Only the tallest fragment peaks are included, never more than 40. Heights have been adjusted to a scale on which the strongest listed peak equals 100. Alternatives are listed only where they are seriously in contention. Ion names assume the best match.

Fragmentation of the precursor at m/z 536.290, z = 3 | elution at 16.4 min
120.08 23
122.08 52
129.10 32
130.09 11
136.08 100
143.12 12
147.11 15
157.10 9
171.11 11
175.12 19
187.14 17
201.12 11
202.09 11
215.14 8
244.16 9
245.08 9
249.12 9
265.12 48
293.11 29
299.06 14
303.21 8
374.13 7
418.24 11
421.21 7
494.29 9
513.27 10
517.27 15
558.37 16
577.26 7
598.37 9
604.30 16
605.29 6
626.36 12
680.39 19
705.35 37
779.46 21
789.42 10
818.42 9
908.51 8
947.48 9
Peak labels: 136.08 is immonium Y | 175.12 is y1 | 513.27 is b5 | 517.27 is y5 | 598.37 is a6 | 604.30 is y6 | 626.36 is b6 | 705.35 is y7 | 789.42 is b7
Possible sequences: {"RGDLAIYLTSPSGTR": "99%"}
Formula: C69H115N21O23
Theoretical neutral mass: 1605.8475 Da
Intensity explained: 33%
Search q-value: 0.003
Source protein: Proprotein convertase subtilisin/kexin type 5 (Pcsk5, Q04592)
Residues: 521-535
Organism: Mus musculus
Neutral mass: 1605.848 Da

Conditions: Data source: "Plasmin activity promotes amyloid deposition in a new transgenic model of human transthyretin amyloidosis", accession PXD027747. Taxonomy: Mus musculus. Enzyme: trypsin. The measurements used Q Exactive as the mass spectrometer and HCD for fragmentation.